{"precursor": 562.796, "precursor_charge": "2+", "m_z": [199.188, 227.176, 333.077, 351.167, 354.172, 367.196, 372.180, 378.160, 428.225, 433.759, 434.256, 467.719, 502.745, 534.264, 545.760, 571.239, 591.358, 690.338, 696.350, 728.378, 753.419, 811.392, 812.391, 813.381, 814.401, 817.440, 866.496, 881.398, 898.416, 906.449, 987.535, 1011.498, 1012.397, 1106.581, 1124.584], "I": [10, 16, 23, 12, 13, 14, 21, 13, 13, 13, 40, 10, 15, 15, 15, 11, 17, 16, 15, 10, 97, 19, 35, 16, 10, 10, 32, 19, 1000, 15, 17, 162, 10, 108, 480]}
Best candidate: IISDK(+86.04)DGYK (confidence 0.85)
Molecular formula: C50H81N11O18; Theoretical neutral mass: 1123.5761 Da; Bond coverage: 5 of 8; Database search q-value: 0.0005; Source protein: Dipeptidyl peptidase 4 (Dpp4, P28843); Position in protein: 368-376; Taxon: Mus musculus
Fragment annotation: 367.196 [y3]; 696.350 [y5]; 811.392 [y6]; 898.416 [y7]; 1011.498 [y8]; 227.176 [b2]; 881.398 [y7-NH3]; 1124.584 [precursor]

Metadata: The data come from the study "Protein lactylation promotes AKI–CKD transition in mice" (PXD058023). The sample originates from Mus musculus. Sample details: material: kidney. Peptides were produced with trypsin as the protease. Data were collected on timsTOF Pro. Peaks come from MaxQuant's processed lists, in which most multiply charged fragments are given as 1+.